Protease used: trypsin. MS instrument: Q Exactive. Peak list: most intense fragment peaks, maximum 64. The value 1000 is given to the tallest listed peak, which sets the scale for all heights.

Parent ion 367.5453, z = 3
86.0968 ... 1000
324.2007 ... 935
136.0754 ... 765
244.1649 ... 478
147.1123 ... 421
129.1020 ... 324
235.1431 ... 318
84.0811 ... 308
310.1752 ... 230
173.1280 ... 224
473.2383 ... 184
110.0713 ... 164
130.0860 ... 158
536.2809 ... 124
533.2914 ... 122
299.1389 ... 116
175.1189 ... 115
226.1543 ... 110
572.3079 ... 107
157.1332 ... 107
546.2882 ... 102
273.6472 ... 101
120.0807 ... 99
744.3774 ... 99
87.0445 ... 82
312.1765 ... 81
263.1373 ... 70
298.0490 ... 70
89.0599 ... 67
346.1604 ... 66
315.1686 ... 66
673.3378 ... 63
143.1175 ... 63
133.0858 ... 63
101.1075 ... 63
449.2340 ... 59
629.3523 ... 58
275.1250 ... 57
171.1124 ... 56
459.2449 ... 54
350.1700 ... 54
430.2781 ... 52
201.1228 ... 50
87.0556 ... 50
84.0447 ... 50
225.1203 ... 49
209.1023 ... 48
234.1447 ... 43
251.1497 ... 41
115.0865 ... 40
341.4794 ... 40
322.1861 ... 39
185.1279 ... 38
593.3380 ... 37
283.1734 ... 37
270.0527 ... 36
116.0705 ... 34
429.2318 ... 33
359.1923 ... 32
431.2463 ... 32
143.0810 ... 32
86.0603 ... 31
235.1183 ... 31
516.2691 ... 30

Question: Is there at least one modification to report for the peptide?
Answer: No modification to report.

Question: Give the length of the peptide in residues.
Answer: Residue count: 10.

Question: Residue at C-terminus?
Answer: Residue: lysine (K).

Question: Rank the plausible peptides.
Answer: IAHHLGLDPK
Chance of being right: 99%

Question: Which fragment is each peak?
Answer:
84.0811,imm. K-NH3
86.0968,imm. L/I
101.1075,imm. K
110.0713,imm. H
129.1020,y1-H2O
130.0860,y1-NH3
147.1123,y1
157.1332,a2
185.1279,b2
226.1543,y2-H2O
244.1649,y2
322.1861,b3
346.1604,int. AHH
359.1923,y3
429.2318,b8^2
459.2449,b4
629.3523,b6

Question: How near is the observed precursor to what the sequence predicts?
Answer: The calculated value is m/z 367.5452, and the resulting error is +0.2 ppm.

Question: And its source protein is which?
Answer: Ferulic acid decarboxylase 1 (FDC1, Q03034), residues 84 to 93.

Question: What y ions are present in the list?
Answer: y1, y2 and y3.